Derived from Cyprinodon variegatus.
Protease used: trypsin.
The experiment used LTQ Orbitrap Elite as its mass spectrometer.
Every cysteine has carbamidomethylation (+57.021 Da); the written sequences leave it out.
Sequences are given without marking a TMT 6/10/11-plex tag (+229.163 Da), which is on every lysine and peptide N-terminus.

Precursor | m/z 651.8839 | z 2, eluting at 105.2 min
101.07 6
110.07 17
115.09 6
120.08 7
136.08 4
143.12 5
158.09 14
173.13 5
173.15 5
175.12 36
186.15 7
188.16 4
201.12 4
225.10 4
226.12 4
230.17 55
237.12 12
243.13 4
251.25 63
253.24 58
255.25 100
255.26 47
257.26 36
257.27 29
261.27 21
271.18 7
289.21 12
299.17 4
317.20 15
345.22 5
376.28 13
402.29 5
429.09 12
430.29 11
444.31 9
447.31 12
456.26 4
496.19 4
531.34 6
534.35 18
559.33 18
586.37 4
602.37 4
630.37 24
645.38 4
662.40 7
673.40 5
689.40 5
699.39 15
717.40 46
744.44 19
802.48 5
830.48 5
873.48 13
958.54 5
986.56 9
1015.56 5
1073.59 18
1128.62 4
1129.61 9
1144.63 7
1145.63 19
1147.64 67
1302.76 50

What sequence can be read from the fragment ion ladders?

Precursor m/z = 651.8839, charge = 2+, neutral mass = 1301.753 Da.

We read the y series from the C-terminus, starting from water plus a proton (19.018):
y1 175.12: +156.10 = R
y3 345.22: +170.10 = perhaps A + V, or G + L/I (order unknown)
y5 586.37: +241.15 = perhaps L/I + Q (order unknown)
y6 673.40: +87.03 = S
y7 744.44: +71.04 = A
y8 873.48: +129.04 = E
y9 986.56: +113.08 = L/I
Between the last y ion and the whole peptide (MH+): 316.20 = S with the terminal +229.16

b series, N-terminal residue first, counted from a proton (1.007):
b1 317.20: +316.19 = S with the terminal +229.16
b2 430.29: +113.09 = L/I
b3 559.33: +129.04 = E
b4 630.37: +71.04 = A
b5 717.40: +87.03 = S
b6 830.48: +113.08 = L/I
b7 958.54: +128.06 = Q
b8 1015.56: +57.02 = G
Remainder from the last b ion to MH+ minus water: 269.19 = perhaps L/I + R (order unknown)

The complement of y 175.12 lies 113.09 from b 1015.56: L/I

matched_peptide = SLEASIQGLR; calculated_mass = 1301.751 Da. Note that the steps do not separate L from I.

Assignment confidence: 99%
Annotated peaks: 175.12 is y1 | 345.22 is y3 | 586.37 is y5 | 673.40 is y6 | 744.44 is y7 | 873.48 is y8 | 986.56 is y9 | 317.20 is b1 | 430.29 is b2 | 559.33 is b3 | 630.37 is b4 | 717.40 is b5 | 830.48 is b6 | 958.54 is b7 | 1015.56 is b8 | 158.09 is y1-NH3 | 271.18 is y2-NH3 | 456.26 is y4-NH3 | 699.39 is b5-H2O | 289.21 is a1 | 402.29 is a2 | 531.34 is a3 | 602.37 is a4 | 689.40 is a5 | 802.48 is a6 | 1302.76 is p | 299.17 is internal IQG | 101.07 is Imm-Q | 230.17 is tag ion